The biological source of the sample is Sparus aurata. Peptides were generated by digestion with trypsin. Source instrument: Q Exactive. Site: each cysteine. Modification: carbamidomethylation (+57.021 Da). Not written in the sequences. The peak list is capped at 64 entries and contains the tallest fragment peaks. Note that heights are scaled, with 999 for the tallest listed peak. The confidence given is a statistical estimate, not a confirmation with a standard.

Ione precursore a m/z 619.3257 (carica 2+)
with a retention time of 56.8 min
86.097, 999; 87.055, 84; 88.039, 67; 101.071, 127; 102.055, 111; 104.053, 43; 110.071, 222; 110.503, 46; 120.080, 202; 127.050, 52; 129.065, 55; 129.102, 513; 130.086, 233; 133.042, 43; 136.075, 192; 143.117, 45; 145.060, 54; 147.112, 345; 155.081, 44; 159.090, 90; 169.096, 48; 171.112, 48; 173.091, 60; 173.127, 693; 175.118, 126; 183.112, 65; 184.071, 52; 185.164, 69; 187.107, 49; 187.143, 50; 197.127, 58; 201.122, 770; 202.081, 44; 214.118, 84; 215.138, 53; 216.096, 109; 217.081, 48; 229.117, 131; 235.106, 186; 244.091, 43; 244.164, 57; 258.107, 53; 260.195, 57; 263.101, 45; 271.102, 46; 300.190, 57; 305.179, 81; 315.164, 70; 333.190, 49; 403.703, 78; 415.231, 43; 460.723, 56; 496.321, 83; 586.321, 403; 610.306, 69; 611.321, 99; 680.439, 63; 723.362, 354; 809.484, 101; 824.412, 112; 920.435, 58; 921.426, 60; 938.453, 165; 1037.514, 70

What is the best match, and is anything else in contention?
* SLVNTPSSFSAK (0.99)

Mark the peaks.
147.112 [y1 +K]; 305.179 [y3 +SA]; 723.362 [y7]; 824.412 [y8 +T]; 938.453 [y9 +N]; 1037.514 [y10 +V]; 201.122 [b2 +SL]; 300.190 [b3 +V]; 129.102 [y1-H2O]; 130.086 [y1-NH3]; 403.703 [y8-H2O^2+]; 920.435 [y9-H2O]; 921.426 [y9-NH3]; 460.723 [y9-H2O^2+]; 183.112 [b2-H2O]; 173.127 [a2]; 214.118 [int(VN)]; 216.096 [int(NT)]; 235.106 [int(SF)]; 315.164 [int(VNT)]; 86.097 [imm L/I]; 87.055 [imm N]; 120.080 [imm F]

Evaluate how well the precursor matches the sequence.
Against the calculated m/z of 619.3248, the error is +1.5 ppm.

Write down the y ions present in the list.
y1, y3, y7, y8, y9 and y10.